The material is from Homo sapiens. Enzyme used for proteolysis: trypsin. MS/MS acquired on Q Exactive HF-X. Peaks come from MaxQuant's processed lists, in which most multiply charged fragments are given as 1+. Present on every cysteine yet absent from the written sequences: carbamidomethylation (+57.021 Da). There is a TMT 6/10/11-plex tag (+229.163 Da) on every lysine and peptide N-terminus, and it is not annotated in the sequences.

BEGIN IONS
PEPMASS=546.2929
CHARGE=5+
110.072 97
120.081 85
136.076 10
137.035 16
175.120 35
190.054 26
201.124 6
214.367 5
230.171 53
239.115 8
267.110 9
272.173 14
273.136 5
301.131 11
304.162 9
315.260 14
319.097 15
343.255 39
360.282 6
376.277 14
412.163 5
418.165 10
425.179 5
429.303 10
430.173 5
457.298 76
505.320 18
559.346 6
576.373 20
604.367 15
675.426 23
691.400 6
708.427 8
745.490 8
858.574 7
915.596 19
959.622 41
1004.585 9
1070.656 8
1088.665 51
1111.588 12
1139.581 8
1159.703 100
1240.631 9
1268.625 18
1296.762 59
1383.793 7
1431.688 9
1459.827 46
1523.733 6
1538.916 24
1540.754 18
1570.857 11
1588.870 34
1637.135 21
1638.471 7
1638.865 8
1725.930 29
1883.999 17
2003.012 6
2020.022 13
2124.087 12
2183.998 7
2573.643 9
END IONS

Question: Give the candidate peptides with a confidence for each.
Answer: LNFSH[Oxidation]GTHEYHAETIKNVR (confidence 0.85)

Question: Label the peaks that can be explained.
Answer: {"110.072": "imm(H)", "120.081": "imm(F)", "136.076": "imm(Y)", "175.120": "y1", "230.171": "tag ion", "239.115": "internal-TH", "267.110": "internal-HE", "273.136": "internal-YH-CO", "301.131": "internal-YH", "315.260": "a1", "343.255": "b1", "412.163": "internal-HEY-H2O", "425.179": "internal-GTHE", "429.303": "a2", "430.173": "internal-HEY", "457.298": "b2", "576.373": "a3", "604.367": "b3", "691.400": "b4", "745.490": "y4", "858.574": "y5", "959.622": "y6", "1070.656": "y7-H2O", "1088.665": "y7", "1111.588": "a8", "1139.581": "b8", "1159.703": "y8", "1240.631": "a9", "1268.625": "b9", "1296.762": "y9", "1431.688": "b10", "1459.827": "y10", "1570.857": "y11-H2O", "1588.870": "y11", "1725.930": "y12", "1883.999": "y14", "2020.022": "y15-NH3", "2124.087": "y16"}

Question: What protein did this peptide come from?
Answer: Pyruvate kinase PKM (PKM, P14618), residues 74 to 92.

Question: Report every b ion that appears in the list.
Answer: b1, b2, b3, b4, b8, b9 and b10.